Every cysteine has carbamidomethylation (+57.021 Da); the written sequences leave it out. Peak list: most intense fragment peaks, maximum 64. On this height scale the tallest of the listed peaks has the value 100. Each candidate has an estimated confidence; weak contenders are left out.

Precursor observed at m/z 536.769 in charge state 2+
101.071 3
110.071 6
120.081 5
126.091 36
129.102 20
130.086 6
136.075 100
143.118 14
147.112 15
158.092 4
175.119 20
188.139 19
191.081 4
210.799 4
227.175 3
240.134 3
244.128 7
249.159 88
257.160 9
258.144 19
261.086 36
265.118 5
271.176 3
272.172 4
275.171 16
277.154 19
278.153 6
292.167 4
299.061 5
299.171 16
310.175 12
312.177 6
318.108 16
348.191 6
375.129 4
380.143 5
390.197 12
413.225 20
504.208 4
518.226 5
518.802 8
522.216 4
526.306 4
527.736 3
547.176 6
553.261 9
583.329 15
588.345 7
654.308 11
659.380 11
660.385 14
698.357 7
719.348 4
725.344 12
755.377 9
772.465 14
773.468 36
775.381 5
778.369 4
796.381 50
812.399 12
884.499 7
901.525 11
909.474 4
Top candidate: YIAATYDQK
Match probability: 0.99
Could also be: n/a
Mods: none; Formula: C49H73N11O16; Calculated mass: 1071.5237 Da; Intensity explained: 48%; Cleavages seen: 7 of 8; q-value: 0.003; Source protein: Uncharacterized protein LOC116289639 (LOC116289639, A0A6P8HA47); Measured neutral mass: 1071.523 Da
What each peak is:
101.07,Q immonium
129.10,y1-H2O
130.09,y1-NH3
136.08,Y immonium
147.11,y1
244.13,int. AAT
249.16,a2
257.16,y2-H2O
258.14,y2-NH3
265.12,int. TY
275.17,y2
277.15,b2
348.19,b3
380.14,int. TYD
390.20,y3
553.26,y4
654.31,y5
725.34,y6
778.37,y7-H2O
796.38,y7

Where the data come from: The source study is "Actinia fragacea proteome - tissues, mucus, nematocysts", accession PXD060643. Source species: Actinia fragacea. Experimental condition: material: nematocysts; extract: SDT buffer protein extract, trypsin digest. Proteolysis was carried out with trypsin. Spectra from Q Exactive HF.